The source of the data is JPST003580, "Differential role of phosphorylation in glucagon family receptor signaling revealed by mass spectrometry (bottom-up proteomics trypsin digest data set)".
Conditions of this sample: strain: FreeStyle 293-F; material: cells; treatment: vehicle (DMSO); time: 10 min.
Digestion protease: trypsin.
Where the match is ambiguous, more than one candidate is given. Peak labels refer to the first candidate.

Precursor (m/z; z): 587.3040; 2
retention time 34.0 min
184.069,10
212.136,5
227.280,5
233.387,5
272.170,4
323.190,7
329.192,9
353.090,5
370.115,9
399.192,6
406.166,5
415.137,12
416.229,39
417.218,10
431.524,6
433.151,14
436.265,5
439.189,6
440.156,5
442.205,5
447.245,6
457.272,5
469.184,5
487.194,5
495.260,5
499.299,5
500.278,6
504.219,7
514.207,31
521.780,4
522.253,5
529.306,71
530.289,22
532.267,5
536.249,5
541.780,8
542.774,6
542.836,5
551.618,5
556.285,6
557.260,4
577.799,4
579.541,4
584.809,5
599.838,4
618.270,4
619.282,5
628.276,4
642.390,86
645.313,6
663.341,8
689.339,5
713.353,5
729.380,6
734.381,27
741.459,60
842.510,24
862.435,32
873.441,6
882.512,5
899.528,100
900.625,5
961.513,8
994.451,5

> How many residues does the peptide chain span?
Residue count: 11.

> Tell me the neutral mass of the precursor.
1172.593 Da. Working: subtract the proton mass 1.00728 from the m/z, then multiply by 2.

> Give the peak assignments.
- 272.170: y2 +PR
- 329.192: y3 +G
- 416.229: y4 +S
- 529.306: y5 +L
- 642.390: y6 +L
- 741.459: y7 +V
- 842.510: y8 +T
- 899.528: y9 +G
- 530.289: y10 2+ +C[Carbamidomethyl]
- 433.151: b4
- 645.313: b6 +VL
- 399.192: y4-NH3
- 882.512: y9-NH3
- 521.780: y10-NH3 2+
- 415.137: b4-H2O
- 514.207: b5-H2O

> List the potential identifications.
[Carbamidomethyl]-GC[Carbamidomethyl]GTVLLSGPR (85%)